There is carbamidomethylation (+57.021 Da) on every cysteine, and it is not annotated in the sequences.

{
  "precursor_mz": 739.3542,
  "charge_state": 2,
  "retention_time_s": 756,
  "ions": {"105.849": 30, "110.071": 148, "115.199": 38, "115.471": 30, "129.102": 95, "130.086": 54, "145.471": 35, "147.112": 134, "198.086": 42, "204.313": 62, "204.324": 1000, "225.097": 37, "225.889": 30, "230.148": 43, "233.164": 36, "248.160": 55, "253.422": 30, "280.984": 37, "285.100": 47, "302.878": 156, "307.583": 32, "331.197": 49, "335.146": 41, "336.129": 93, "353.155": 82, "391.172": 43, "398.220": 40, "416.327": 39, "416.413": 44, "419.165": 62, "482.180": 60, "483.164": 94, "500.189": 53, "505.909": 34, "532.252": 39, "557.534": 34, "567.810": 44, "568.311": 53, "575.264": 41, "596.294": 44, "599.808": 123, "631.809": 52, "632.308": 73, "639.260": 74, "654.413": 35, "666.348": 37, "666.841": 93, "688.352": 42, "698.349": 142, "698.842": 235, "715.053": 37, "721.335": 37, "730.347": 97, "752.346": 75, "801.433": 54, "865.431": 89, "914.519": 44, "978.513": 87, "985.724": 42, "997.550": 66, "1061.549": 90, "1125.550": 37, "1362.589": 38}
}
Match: QSHM(ox)LLIEDM(ox)TK [99%]
Formula: C61H104N16O22S2 | Error: -0.9 ppm | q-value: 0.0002 | Measured neutral mass: 1476.694 Da | Residues the ladder does not order: Q1-S2, E8-M10
Marked peaks: 147.112 -> y1 +K | 248.160 -> y2 +T | 639.260 -> y5 +EDM(ox) | 752.346 -> y6 +I | 865.431 -> y7 +L | 978.513 -> y8 +L | 1125.550 -> y9 +M(ox) | 631.809 -> y10^2+ +H | 353.155 -> b3 +QSH | 500.189 -> b4 +M(ox) | 129.102 -> y1-H2O | 130.086 -> y1-NH3 | 230.148 -> y2-H2O | 331.197 -> y3-CH4SO | 575.264 -> y5-CH4SO | 688.352 -> y6-CH4SO | 801.433 -> y7-CH4SO | 914.519 -> y8-CH4SO | 1061.549 -> y9-CH4SO | 599.808 -> y10-CH4SO^2+ | 198.086 -> b2-H2O | 335.146 -> b3-H2O | 336.129 -> b3-NH3 | 482.180 -> b4-H2O | 483.164 -> b4-NH3 | 730.347 -> precursor-H2O^2+ | 110.071 -> imm H | 632.308 -> y10^2+ iso1

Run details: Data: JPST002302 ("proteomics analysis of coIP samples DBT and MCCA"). This sample is of Mus musculus origin. The sample: genotype: wild type; treatment: anti-MCCA antibody pull-down. Enzyme used for proteolysis: trypsin. Spectra were acquired by HCD fragmentation; the instrument was Q Exactive.